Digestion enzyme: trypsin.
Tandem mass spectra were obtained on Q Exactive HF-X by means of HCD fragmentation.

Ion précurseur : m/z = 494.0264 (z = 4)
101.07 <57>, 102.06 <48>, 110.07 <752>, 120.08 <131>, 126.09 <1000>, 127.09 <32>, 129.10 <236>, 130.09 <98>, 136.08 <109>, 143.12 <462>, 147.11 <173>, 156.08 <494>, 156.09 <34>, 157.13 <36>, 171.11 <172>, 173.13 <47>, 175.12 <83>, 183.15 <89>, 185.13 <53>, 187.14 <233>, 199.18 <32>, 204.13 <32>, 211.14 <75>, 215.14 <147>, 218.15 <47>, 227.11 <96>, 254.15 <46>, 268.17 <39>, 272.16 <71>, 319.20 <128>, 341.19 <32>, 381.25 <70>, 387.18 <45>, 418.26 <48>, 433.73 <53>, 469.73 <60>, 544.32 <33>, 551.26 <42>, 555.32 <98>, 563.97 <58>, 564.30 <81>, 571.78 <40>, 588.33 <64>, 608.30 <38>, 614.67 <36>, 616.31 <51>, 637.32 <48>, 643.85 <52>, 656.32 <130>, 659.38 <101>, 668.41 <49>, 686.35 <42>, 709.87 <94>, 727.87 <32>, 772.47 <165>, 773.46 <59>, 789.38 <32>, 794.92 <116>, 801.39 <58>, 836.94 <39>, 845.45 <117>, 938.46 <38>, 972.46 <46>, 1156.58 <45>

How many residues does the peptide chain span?
Length: 17 residues.

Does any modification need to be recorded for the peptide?
Yes. Modification list: acetylation on K5.

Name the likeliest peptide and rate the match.
LGLTK[Acetyl]DQHEQLLHVTAK
Conf.: secure

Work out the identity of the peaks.
y1+ (147.11) | y2+ (218.15) | y3+ (319.20) | y4+ (418.26) | y5+ (555.32) | y6+ (668.41) | y10++ (588.33) | y13++ (794.92) | y14++ (845.45) | y14+++ (563.97) | b2+ (171.11) | b12++ (709.87) | y1-H2O+ (129.10) | y1-NH3+ (130.09) | y11-NH3++ (643.85) | y14-NH3++ (836.94) | a2+ (143.12) | int. GLT-H2O (254.15) | int. GLT (272.16) | int. TK[Acetyl]D (387.18) | Imm-Q (101.07) | Imm-E (102.06) | Imm-H (110.07) | Imm-K(ac)-NH3 (126.09) | y14+++ iso1 (564.30)

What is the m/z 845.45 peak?
m/z 845.45 is assigned as y14++, that is, the last 14 residues (TKDQHEQLLHVTAK), charge 2+.